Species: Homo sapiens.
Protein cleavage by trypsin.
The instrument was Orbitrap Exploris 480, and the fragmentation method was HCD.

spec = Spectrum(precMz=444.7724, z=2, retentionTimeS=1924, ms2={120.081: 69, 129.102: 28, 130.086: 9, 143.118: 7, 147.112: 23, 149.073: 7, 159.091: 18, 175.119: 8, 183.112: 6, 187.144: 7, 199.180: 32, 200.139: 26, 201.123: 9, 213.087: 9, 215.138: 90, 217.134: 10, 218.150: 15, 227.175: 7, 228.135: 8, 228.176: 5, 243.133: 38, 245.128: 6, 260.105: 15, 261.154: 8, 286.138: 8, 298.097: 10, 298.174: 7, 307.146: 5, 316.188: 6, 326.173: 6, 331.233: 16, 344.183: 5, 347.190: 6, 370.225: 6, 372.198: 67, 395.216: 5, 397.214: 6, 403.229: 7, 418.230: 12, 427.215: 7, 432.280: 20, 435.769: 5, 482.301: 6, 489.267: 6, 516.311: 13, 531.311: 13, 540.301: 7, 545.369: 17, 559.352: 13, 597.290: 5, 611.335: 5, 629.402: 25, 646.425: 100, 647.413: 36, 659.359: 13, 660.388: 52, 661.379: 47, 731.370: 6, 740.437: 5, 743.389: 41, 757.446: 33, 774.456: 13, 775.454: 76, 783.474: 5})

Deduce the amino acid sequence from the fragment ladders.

The uncharged mass of the precursor at m/z 444.7724 (2+) is 887.530 Da.

The y series goes from the C-terminus, and its starting value is water plus a proton (19.018):
y1 147.112: +128.094 = K
y2 218.150: +71.038 = A
y3 331.233: +113.083 = L/I
y4 432.280: +101.047 = T
y5 545.369: +113.089 = L/I
y7 775.454: +230.085 = maybe E + T; order not shown
Last y -> MH+ (whole peptide): 113.08 = L/I

b-ion series, N-terminus onward, starting at 1.007 (a proton):
b2 243.133: +242.126 = maybe E + L/I, or K + N; order not shown
b3 344.183: +101.050 = T

From b 243.133, y 775.454 and the neutral mass: 129.04 = E

Peptide match IETLTLAK; calc. mass 887.533 Da. The mass differences alone cannot distinguish L from I.

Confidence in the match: almost certain, 99%
Assigned peaks: 129.102 y1-H2O, 130.086 y1-NH3, 147.112 y1, 200.139 y2-H2O, 201.123 y2-NH3, 215.138 a2, 218.150 y2, 243.133 b2, 316.188 a3, 326.173 b3-H2O, 331.233 y3, 344.183 b3, 432.280 y4, 435.769 precursor-H2O^2, 540.301 b5-H2O, 545.369 y5, 757.446 y7-H2O, 775.454 y7
Probably co-isolated: FPDLAAEK [z=2] - 245.128 b2, 347.190 y3, 418.230 y4, 531.311 y5, 743.389 y7